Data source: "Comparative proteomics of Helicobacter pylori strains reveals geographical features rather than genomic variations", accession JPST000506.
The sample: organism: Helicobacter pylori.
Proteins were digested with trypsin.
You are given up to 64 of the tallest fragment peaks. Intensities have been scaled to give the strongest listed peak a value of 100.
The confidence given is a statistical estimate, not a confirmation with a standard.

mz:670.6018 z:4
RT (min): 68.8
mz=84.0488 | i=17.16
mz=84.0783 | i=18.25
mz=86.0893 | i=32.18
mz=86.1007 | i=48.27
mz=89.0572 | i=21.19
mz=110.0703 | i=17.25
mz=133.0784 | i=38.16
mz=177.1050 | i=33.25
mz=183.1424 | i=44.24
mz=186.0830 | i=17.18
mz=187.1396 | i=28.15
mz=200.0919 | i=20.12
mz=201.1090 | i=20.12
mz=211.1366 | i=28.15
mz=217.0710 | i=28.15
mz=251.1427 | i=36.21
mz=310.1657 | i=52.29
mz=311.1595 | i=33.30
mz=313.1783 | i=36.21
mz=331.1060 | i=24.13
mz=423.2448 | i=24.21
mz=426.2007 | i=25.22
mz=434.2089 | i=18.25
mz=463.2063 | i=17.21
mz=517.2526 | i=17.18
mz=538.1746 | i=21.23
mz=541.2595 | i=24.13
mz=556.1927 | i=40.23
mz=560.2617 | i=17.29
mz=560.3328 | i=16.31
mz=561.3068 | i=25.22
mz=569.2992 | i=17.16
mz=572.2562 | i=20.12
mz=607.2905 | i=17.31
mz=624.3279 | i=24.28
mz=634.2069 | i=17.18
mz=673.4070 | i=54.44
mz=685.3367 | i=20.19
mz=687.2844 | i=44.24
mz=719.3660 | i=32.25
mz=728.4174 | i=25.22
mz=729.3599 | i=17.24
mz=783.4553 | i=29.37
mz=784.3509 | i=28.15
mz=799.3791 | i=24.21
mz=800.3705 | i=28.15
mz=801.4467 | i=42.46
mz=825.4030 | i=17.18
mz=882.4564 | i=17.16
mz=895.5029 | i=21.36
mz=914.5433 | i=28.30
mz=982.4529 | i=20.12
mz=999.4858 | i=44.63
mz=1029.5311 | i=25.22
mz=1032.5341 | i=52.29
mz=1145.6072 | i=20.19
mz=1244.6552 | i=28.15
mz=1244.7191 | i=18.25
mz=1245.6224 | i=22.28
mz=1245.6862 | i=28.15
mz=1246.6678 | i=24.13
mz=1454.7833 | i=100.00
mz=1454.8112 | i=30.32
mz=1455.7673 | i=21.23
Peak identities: y5 673.4070, y6 +Q 801.4467, y7 +L 914.5433, y10 +SQD 1244.6552, y12 +PI 1454.8112, b6 687.2844, b7 +I 800.3705, b9 +QA 999.4858, b5-18 556.1927, b9-17 982.4529, PISQD internal 541.2595, imm. H 110.0703
Proposed peptides:
* DENNTLIQALIPISQDLQIHIYK - 0.90
Modifications: none
Neutral mass: 2678.378 Da
Order taken from the database: D1-L6, Q8-A9, P12-I13, S14-D16, I19-K23